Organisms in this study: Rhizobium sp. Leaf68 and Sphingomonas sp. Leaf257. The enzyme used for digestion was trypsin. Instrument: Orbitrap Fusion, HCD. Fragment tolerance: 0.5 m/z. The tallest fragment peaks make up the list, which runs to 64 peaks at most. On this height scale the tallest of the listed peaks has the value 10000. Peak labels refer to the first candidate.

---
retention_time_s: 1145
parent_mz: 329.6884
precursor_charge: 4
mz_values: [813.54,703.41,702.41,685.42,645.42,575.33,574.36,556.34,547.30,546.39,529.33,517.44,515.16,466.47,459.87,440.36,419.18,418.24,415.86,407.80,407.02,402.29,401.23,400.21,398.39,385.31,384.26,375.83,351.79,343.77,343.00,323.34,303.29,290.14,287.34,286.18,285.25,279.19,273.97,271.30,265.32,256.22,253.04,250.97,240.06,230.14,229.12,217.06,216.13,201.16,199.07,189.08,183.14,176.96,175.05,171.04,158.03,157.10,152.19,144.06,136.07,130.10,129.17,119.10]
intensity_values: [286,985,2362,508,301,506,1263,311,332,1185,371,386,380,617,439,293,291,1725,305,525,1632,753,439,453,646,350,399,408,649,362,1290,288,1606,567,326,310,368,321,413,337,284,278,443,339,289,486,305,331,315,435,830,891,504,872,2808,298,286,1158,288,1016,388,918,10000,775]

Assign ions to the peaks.
303.29	y2
418.24	y3
546.39	y4
645.42	y5
702.41	y6
351.79	y6^2
415.86	y7^2
157.10	b2
285.25	y2-18
400.21	y3-18
529.33	y4-17
129.17	a2 or y1-18
419.18	y3+i
547.30	y4+i
703.41	y6+i

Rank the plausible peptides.
GVLDTQGVKDRK
Match probability: 0.99

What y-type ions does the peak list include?
y2, y3, y4, y5, y6 and y7.

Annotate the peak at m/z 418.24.
The peak at m/z 418.24 comes from y3, that is, the last 3 residues (DRK), charge 1+.